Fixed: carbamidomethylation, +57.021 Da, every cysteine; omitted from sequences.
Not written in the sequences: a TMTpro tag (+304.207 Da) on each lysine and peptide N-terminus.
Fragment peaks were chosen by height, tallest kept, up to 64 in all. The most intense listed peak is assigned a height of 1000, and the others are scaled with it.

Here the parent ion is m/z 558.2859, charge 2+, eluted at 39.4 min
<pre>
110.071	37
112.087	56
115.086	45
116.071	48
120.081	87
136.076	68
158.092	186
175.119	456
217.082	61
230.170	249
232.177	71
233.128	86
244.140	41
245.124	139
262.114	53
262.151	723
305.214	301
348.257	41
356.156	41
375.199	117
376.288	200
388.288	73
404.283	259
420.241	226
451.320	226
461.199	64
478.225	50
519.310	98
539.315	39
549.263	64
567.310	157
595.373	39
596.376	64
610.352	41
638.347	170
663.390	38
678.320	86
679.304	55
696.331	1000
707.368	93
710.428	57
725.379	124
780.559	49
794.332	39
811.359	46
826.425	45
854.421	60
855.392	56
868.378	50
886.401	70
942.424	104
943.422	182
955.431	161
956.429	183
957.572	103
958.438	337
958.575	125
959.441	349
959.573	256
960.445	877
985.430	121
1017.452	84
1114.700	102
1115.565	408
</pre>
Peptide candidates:
* DFASESR, 99%
Chemical formula: C41[13C]7H75N11[15N]2O17; Monoisotopic mass: 1114.5579 Da; Explained intensity: 47%; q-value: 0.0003; Source protein: Heat shock protein 75 kDa, mitochondrial (Trap1, Q9CQN1); Position in protein: 265-271; Species: Mus musculus
Assigned peaks: 175.119 = y(1) | 262.151 = y(2) | 478.225 = y(4) | 549.263 = y(5) | 696.331 = y(6) | 420.241 = b(1) | 567.310 = b(2) | 638.347 = b(3) | 725.379 = b(4) | 854.421 = b(5) | 158.092 = y(1)-NH3 | 244.140 = y(2)-H2O | 245.124 = y(2)-NH3 | 461.199 = y(4)-NH3 | 678.320 = y(6)-H2O | 679.304 = y(6)-NH3 | 707.368 = b(4)-H2O | 539.315 = a(2) | 610.352 = a(3) | 826.425 = a(5) | 1115.565 = parent | 112.087 = Imm-R-NH3 | 120.081 = Imm-F | 305.214 = whole tag

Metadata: Organism(s): Mus musculus. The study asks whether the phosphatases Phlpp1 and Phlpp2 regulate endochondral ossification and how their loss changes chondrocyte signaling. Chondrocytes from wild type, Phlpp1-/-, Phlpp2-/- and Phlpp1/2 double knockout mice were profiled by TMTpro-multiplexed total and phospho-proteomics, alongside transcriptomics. The digest was prepared with trypsin. MS used: Orbitrap Fusion Lumos.